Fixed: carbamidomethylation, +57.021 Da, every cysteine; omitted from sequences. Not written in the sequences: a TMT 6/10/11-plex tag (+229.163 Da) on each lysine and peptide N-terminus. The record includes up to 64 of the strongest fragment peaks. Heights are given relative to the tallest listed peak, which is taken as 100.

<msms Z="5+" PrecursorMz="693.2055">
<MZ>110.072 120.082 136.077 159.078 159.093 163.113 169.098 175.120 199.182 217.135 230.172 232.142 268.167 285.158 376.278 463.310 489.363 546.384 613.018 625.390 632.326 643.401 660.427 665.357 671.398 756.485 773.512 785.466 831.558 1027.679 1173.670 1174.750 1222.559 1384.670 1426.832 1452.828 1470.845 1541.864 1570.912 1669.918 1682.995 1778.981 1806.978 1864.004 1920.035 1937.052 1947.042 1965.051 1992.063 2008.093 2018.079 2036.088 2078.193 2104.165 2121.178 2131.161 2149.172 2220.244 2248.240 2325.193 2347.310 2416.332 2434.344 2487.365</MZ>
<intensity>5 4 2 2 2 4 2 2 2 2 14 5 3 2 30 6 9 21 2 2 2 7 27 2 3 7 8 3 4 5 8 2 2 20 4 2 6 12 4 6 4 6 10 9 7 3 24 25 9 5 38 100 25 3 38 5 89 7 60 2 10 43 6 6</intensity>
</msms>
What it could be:
  MKIPVFHDDQHGTAIVVSAAIINGLK - near certain, 99%
Mods: only the fixed ones | Calculated mass: 3460.9837 Da | Cleavages seen: 19 of 25 | Organism: Cupriavidus necator | Observed mass: 3460.991 Da | Order taken from the database: M1-I3, P4-V5, H7-D8, A19-I21
Ions assigned: 2036.088 is b14 | 2149.172 is b15 | 2248.240 is b16 | 2416.332 is b18-H2O | 2018.079 is b14-H2O | 2121.178 is a15 | 376.278 is y1 | 660.427 is y4 | 1965.051 is b13 | 1947.042 is b13-H2O | 546.384 is y3 | 230.172 is cleaved tag | 1541.864 is b9 | 2347.310 is b17 | 1806.978 is b11 | 489.363 is y2 | 1864.004 is b12 | 773.512 is y5 | 643.401 is y4-NH3 | 2220.244 is a16 | 756.485 is y5-NH3 | 1669.918 is b10 | 1778.981 is a11 | 2487.365 is b19-H2O | 2434.344 is b18 | 2008.093 is a14 | 2131.161 is b15-H2O | 110.072 is Imm-H | 1027.679 is b5 | 120.082 is Imm-F | 831.558 is b3 | 1426.832 is b8 | 1937.052 is a13 | 1174.750 is b6 | 159.078 is GT internal | 285.158 is ING internal

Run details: The origin of the sample is Cupriavidus necator H16. Sample conditions: strain: H16; material: cells. The proteins underwent trypsin digestion. For these measurements the instrument was Q Exactive. Peaks come from MaxQuant's processed lists, in which most multiply charged fragments are given as 1+.